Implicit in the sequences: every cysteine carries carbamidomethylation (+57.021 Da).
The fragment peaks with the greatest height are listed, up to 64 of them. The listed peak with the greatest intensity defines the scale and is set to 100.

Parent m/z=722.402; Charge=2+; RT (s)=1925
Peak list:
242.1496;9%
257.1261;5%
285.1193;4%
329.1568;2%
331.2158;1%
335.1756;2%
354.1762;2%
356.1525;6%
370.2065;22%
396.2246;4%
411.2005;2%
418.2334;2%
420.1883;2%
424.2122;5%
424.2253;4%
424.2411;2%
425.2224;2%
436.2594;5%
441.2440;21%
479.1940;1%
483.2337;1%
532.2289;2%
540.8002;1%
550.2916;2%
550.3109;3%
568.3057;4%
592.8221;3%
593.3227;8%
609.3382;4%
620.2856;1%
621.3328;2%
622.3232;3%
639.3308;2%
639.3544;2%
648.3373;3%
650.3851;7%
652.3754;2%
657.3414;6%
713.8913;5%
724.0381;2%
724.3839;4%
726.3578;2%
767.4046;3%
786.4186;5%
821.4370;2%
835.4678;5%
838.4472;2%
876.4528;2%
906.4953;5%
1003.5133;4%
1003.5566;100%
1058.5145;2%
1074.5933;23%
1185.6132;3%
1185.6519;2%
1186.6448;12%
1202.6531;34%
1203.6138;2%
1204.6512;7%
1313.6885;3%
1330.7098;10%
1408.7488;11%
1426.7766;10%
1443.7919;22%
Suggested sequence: LQQAPANATLAFAK
How sure: 99%
Elemental formula: C65H106N18O19 | Theoretical neutral mass: 1442.7882 Da | Share of listed intensity explained: 71% | Backbone bonds with an ion: 8 of 13 | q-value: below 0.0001 | Organism: Caulobacter vibrioides | Neutral mass: 1442.789 Da
Labelled peaks:
m/z 242.1496: b2+
m/z 257.1261: int(QQ)
m/z 354.1762: int(APAN)
m/z 370.2065: b3+
m/z 418.2334: y8++
m/z 424.2253: b4-NH3+
m/z 436.2594: y4+
m/z 441.2440: b4+
m/z 568.3057: int(PANATL)
m/z 592.8221: y12-H2O++
m/z 593.3227: y12-NH3++
m/z 609.3382: b6+
m/z 650.3851: y6+
m/z 657.3414: y13-NH3++
m/z 713.8913: prec-NH3++
m/z 835.4678: y8+
m/z 906.4953: y9+
m/z 1003.5566: y10+
m/z 1074.5933: y11+
m/z 1185.6132: y12-NH3+
m/z 1202.6531: y12+
m/z 1313.6885: y13-NH3+
m/z 1330.7098: y13+
m/z 1443.7919: prec+

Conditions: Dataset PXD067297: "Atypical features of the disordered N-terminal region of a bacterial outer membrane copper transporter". Taxon: Caulobacter vibrioides NA1000. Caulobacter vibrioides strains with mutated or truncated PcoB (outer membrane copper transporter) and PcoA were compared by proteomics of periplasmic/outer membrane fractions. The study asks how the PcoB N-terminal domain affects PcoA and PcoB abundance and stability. Experimental condition: strain: NA1000; medium: PYE. The enzyme used for digestion was trypsin. Instrument | timsTOF Pro.